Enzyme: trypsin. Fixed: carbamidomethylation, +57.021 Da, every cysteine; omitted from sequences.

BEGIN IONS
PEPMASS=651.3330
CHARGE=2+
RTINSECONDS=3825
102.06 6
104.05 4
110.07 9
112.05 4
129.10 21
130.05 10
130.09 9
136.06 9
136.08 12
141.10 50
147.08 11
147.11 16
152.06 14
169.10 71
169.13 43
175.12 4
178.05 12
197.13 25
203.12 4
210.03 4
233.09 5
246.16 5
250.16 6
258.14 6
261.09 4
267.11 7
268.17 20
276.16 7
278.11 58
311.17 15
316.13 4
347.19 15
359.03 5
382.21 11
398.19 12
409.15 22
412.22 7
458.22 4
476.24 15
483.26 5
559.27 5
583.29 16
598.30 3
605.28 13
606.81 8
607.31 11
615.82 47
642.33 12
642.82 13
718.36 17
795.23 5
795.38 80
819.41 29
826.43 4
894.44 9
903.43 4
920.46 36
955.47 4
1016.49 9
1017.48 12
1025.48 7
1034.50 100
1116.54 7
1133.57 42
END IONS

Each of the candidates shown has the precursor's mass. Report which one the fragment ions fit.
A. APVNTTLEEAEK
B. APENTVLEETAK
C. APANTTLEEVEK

Choose A, APVNTTLEEAEK. Ion types: b and y; matched: 17 for A, 4 for B and 5 for C.

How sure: very high, 99%
Matched peaks:
102.06,Imm-E
129.10,y1-18
130.09,y1-17
141.10,a2
147.11,y1
169.10,b2
169.13,internal-PV-28
197.13,internal-PV
250.16,b3-18
258.14,y2-18
268.17,b3
276.16,y2
311.17,internal-PVN
347.19,y3
382.21,b4
412.22,internal-PVNT
458.22,y4-18
476.24,y4
483.26,b5
605.28,y5
606.81,y11-18^2
607.31,y11-17^2
615.82,y11^2
642.33,parent-18^2
642.82,parent-17^2
718.36,y6
819.41,y7
826.43,b8
903.43,y8-17
920.46,y8
955.47,b9
1016.49,y9-18
1017.48,y9-17
1034.50,y9
1116.54,y10-17
1133.57,y10